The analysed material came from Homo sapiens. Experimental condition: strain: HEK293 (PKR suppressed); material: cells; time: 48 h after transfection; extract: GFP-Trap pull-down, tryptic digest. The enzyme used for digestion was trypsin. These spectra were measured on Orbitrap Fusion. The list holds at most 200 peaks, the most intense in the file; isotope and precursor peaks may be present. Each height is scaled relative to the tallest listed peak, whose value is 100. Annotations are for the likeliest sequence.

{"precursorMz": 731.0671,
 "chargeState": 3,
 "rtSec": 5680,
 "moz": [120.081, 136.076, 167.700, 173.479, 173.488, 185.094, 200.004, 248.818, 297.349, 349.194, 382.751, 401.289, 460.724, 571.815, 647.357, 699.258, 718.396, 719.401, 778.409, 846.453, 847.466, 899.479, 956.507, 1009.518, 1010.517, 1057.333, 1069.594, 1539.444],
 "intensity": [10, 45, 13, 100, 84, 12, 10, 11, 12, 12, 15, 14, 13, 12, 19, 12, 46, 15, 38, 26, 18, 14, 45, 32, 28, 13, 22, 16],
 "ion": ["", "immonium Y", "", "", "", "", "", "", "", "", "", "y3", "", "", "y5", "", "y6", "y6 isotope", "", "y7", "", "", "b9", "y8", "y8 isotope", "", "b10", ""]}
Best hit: KVLGVDQSEILYQAMDIIR
Confidence in the match: 90%
Explained intensity: 41%
Bond coverage: 7 of 18
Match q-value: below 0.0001
Source protein: Protein arginine N-methyltransferase 3 (PRMT3, O60678)
Species: Homo sapiens
Observed mass: 2190.179 Da
Residues the ladder does not order: K1-E9, M15-D16, I17-R19